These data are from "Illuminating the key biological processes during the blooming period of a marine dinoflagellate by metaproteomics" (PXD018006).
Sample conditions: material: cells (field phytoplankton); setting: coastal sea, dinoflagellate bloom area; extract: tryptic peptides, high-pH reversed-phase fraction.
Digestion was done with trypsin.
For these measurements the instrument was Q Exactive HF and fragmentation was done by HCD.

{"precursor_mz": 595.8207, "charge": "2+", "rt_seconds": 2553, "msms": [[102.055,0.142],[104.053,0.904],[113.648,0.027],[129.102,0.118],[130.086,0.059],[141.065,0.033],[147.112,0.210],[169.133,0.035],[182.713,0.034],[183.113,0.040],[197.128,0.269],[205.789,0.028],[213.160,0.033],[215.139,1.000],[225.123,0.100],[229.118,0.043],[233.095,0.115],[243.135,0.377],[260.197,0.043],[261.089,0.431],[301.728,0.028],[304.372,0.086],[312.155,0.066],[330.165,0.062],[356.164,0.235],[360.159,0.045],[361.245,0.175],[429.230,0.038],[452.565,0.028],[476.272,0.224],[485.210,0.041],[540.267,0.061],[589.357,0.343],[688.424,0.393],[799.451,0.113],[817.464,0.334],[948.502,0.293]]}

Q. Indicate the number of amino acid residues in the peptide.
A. It has 10 residues.

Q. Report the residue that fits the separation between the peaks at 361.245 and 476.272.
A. The step is 115.027; aspartate (D) has residue mass 115.027 and matches it.

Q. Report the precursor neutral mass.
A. 1189.627 Da, where the mass equals 2 times (m/z − 1.00728).

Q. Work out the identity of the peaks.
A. 102.06 a1 | 104.05 imm M | 129.10 y1-H2O | 130.09 y1-NH3 | 147.11 y1 | 213.16 VI internal | 215.14 a2 | 225.12 b2-H2O | 229.12 EV internal | 233.10 ME-CO internal | 243.14 b2 | 260.20 y2 | 261.09 ME internal | 312.16 IDT-H2O internal | 330.17 IDT internal | 356.16 b3-H2O | 360.16 MEV internal | 361.25 y3 | 476.27 y4 | 485.21 b4-H2O | 589.36 y5 | 688.42 y6 | 799.45 y7-H2O | 817.46 y7 | 948.50 y8

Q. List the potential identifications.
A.
#1 ELMEVIDTLK: 99%

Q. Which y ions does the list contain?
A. y1, y2, y3, y4, y5, y6, y7 and y8.